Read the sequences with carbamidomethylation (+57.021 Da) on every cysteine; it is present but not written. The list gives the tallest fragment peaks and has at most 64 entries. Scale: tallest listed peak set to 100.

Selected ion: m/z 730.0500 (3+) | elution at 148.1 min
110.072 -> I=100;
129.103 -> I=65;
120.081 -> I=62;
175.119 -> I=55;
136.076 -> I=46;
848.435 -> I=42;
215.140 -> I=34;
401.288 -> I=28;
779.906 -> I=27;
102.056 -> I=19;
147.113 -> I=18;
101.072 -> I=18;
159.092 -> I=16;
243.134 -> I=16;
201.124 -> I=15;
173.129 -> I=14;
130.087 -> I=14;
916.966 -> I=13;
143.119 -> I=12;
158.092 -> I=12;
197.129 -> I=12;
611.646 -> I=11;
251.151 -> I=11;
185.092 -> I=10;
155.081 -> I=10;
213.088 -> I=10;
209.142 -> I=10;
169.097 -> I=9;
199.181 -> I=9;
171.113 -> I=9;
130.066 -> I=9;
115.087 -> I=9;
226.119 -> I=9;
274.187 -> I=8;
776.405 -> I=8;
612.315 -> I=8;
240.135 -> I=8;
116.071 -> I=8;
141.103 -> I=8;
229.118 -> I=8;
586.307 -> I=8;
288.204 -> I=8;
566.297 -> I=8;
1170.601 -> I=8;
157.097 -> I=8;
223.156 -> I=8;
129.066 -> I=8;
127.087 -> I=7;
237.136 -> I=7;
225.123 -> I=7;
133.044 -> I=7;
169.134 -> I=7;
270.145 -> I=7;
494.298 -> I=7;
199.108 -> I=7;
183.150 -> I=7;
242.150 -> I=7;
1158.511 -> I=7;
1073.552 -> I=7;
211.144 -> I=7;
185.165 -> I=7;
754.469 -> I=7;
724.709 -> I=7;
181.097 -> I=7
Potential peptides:
* EILHHVNQAVRDMEDLLR, probability 90%
Mods: none
Elemental formula: C93H154N30O29S
Calculated monoisotopic mass: 2187.1219 Da
Intensity explained: 41%
Bonds covered: 8 of 17
Protein match: Rho guanine nucleotide exchange factor 1 (ARHGEF1, Q92888)
Protein positions: 597-614
Taxon: Homo sapiens
Fragment annotation: 110.072 H immonium, 175.119 y_1, 848.435 y_14++, 215.140 a_2, 401.288 y_3, 779.906 y_13++, 102.056 a_1, 101.072 Q immonium, 243.134 b_2, 916.966 y_15++, 158.092 y_1-NH3, 611.646 y_15+++, 776.405 y_6, 288.204 y_2, 225.123 b_2-H2O

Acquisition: Organism of origin: Homo sapiens. Sample details: material: peripheral blood mononuclear cells; treatment: untreated control; extract: nuclear proteins; method: Q Exactive LC-MS/MS. Proteins were proteolysed with trypsin. Fragmentation = HCD.